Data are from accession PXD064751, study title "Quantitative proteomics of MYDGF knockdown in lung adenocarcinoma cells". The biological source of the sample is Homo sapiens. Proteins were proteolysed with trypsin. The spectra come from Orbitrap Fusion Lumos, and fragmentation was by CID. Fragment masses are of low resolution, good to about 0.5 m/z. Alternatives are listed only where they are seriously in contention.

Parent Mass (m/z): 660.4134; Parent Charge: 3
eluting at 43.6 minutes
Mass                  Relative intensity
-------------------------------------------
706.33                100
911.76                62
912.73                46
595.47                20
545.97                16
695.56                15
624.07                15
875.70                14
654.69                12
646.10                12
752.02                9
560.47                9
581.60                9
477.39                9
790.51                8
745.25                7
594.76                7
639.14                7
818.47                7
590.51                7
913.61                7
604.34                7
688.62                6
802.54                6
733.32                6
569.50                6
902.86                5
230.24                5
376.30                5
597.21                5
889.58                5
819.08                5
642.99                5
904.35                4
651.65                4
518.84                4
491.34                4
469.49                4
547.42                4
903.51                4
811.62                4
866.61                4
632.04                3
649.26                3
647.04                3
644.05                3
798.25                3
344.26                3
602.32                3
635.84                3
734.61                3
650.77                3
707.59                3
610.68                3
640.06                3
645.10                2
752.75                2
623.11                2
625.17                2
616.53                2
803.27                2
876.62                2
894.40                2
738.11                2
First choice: (tmt)-NFIEK(tmt)VEALTK(tmt)
ID confidence: very high
Other contenders: none in contention
Modifications: a TMT 6/10/11-plex tag on the N-terminus, a TMT 6/10/11-plex tag on K5 and a TMT 6/10/11-plex tag on K11
Mass error: +5.7 ppm
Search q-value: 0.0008
Source protein: FACT complex subunit SPT16 (SUPT16H, Q9Y5B9)
Residues: 782-792
Organism: Homo sapiens
Interpreted peaks:
mz,ion
344.26,b1
376.30,y1
477.39,y2
491.34,b2
545.97,b5^2
590.51,y3
595.47,b6^2
604.34,b3
624.07,y7^2
654.69,p-18^3
695.56,b8^2
752.02,b9^2
790.51,y5
802.54,b10^2
889.58,y6